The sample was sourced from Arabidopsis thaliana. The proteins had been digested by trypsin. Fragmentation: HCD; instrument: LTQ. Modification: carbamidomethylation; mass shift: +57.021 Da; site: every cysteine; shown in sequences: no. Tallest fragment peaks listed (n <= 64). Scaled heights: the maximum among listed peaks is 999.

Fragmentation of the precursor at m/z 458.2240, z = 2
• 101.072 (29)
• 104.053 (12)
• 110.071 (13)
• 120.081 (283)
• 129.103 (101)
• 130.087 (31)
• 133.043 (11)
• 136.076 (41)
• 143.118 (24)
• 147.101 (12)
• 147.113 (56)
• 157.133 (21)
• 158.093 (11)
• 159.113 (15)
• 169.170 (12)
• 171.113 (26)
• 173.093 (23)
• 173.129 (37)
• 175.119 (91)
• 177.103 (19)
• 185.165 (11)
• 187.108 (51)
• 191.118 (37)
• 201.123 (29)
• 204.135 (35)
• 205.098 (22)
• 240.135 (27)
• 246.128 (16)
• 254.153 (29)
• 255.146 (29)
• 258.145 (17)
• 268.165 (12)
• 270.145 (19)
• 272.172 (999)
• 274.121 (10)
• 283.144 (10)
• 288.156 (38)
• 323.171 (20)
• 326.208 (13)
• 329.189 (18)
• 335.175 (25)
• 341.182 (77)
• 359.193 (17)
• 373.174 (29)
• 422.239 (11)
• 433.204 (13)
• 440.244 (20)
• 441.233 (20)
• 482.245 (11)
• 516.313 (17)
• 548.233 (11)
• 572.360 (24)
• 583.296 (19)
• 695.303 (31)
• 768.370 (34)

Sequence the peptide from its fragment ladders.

In neutral form, the 2+ precursor at m/z 458.2240 has a mass of 914.433 Da.

Reading the y ions from the C-terminus, with water plus a proton (19.018) as the start:
y1 147.113: +128.095 = K
y2 204.135: +57.022 = G
y3 335.175: +131.040 = M
y4 482.245: +147.070 = F
y5 583.296: +101.051 = T
y7 768.370: +185.074 = a gap (could be A + N, or G + Q, in either order)
From the final y ion to the whole peptide (MH+): 147.07 = F

So far the sequence reads F<gap 185.074>TFMGK, with masses in place of the unread parts.

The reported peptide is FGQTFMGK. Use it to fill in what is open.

GQ accounts for the 185.074 gap (calc. 185.080).
Its calculated mass is 914.432 Da, and the precursor gives 914.433.

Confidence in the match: near certain, 99%
Labelled peaks:
ion	m/z
imm. F	120.081
y1-H2O	129.103
y1	147.113
y2-NH3	187.108
y2	204.135
y7	768.370
y1-NH3	130.087
imm. Q	101.072
y3	335.175
b2	205.098
y5	583.296
a2	177.103
imm. M	104.053
y4	482.245
y5-H2O 2+	283.144